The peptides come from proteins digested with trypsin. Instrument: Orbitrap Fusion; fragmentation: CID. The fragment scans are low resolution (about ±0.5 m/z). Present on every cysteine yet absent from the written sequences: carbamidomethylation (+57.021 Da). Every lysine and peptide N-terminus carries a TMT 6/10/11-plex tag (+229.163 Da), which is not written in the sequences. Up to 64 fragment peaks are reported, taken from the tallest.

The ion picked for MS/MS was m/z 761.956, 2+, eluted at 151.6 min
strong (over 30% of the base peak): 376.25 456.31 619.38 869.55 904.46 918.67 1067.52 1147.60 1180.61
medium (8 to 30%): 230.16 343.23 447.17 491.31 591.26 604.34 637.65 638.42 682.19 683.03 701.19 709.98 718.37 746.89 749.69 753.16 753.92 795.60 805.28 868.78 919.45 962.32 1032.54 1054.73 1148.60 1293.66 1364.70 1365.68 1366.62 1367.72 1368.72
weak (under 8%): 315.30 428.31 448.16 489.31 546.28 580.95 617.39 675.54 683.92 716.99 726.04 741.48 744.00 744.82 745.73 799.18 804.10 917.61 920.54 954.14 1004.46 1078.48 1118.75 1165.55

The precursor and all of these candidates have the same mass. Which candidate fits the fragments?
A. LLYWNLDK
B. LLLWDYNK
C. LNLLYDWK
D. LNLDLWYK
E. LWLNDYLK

The answer is A.

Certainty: 99%
Matched peaks:
y1	376.25
y2	491.31
y3	604.34
y4	718.37
y5	904.46
y6	1067.52
y7	1180.61
b1	343.23
b2	456.31
b3	619.38
b6	1032.54
b7	1147.60
a1	315.30
a2	428.31
a3 or y7++	591.26
p-H2O++	753.16
b7 iso1	1148.60